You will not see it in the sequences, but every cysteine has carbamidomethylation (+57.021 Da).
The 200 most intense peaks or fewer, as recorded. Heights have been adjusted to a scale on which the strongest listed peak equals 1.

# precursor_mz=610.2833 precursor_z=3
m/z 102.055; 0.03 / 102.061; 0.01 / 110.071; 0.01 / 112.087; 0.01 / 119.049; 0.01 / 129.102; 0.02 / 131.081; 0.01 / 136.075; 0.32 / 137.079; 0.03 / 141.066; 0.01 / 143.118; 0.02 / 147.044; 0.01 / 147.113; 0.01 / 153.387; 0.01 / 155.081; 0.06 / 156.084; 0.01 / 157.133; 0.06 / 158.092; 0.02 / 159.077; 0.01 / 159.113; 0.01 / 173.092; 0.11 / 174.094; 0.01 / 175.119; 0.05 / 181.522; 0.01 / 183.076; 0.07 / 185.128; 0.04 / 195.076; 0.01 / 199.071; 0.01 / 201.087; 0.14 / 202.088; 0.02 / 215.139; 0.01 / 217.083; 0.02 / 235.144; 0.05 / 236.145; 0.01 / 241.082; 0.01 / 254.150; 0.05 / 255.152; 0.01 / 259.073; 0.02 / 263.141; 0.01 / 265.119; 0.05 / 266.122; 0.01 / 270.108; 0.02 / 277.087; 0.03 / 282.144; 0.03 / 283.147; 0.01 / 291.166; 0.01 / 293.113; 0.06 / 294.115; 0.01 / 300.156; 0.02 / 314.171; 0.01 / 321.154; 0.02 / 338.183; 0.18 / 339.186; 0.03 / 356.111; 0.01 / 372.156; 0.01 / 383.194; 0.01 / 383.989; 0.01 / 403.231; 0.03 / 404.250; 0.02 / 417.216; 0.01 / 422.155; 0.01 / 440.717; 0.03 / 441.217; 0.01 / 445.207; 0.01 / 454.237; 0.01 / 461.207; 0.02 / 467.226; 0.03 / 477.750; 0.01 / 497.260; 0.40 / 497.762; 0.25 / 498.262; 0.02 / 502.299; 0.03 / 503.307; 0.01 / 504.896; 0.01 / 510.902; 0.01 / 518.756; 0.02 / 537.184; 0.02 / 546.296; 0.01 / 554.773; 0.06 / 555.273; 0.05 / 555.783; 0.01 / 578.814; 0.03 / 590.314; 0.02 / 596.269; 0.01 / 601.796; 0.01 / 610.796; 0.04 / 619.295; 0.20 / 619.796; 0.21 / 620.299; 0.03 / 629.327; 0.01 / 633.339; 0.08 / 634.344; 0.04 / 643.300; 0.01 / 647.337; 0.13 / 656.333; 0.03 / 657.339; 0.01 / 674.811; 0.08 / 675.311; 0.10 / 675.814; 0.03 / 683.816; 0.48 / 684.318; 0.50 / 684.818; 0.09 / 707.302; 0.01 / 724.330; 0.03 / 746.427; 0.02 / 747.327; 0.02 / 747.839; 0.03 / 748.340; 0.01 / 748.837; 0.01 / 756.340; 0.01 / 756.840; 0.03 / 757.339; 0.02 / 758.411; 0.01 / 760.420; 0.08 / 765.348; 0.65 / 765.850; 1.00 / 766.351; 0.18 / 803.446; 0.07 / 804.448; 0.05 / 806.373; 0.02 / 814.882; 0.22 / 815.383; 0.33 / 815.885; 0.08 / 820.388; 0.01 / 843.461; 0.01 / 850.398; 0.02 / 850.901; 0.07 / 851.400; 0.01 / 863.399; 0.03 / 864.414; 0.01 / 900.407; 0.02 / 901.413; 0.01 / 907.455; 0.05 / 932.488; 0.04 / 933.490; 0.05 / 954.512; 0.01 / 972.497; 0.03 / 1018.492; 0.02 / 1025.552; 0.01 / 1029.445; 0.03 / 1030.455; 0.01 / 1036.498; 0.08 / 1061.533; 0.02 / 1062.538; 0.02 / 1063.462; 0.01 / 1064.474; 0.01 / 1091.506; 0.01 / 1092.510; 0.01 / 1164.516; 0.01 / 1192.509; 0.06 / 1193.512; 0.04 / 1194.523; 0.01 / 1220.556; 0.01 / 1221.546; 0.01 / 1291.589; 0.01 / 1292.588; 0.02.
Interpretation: EAVYEEDIRQEEYR (prob. 99%)
Calculated mass: 1827.8275 Da
Precursor error: +0.3 ppm
Bonds covered: 13 of 13
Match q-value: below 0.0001
Protein match: Uncharacterized protein (TGME49_217680, S8EUV4)
Location: 475-488
Protein's organism: Toxoplasma gondii
Order not shown by the fragments: none
Fragment annotation:
mz,ion
175.119,y1
338.183,y2
467.226,y3
596.269,y4
724.330,y5
440.717,y6²⁺
497.260,y7²⁺
554.773,y8²⁺
619.295,y9²⁺
683.816,y10²⁺
765.348,y11²⁺
814.882,y12²⁺
850.398,y13²⁺
201.087,b2
300.156,b3
158.092,y1-NH3
321.154,y2-NH3
707.302,y5-NH3
863.399,y6-NH3
1091.506,y8-NH3
1220.556,y9-NH3
674.811,y10-H2O²⁺
756.340,y11-H2O²⁺
756.840,y11-NH3²⁺
806.373,y12-NH3²⁺
183.076,b2-H2O
282.144,b3-H2O
445.207,b4-H2O
102.055,a1
173.092,a2
235.144,int VY-CO
263.141,int VY
265.119,int YE-CO
293.113,int YE
422.155,int YEE
537.184,int YEED
112.087,immonium R-NH3
136.075,immonium Y
137.079,immonium Y M+1
174.094,a2 M+1
202.088,b2 M+1
236.145,int VY-CO M+1
266.122,int YE-CO M+1
283.147,b3-H2O M+1
294.115,int YE M+1
339.186,y2 M+1
441.217,y6²⁺ M+1
497.762,y7²⁺ M+1
498.262,y7²⁺ M+2
555.273,y8²⁺ M+1
619.796,y9²⁺ M+1
620.299,y9²⁺ M+2
675.311,y10-H2O²⁺ M+1
675.814,y10-H2O²⁺ M+2
684.318,y10²⁺ M+1
684.818,y10²⁺ M+2
757.339,y11-NH3²⁺ M+1
765.850,y11²⁺ M+1
766.351,y11²⁺ M+2
815.383,y12²⁺ M+1
815.885,y12²⁺ M+2
1092.510,y8-NH3 M+1

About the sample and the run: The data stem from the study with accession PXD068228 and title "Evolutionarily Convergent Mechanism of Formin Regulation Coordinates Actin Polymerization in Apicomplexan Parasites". Sample origin: Toxoplasma gondii ME49. The proteins had been digested by trypsin. The spectra were recorded on Orbitrap Eclipse.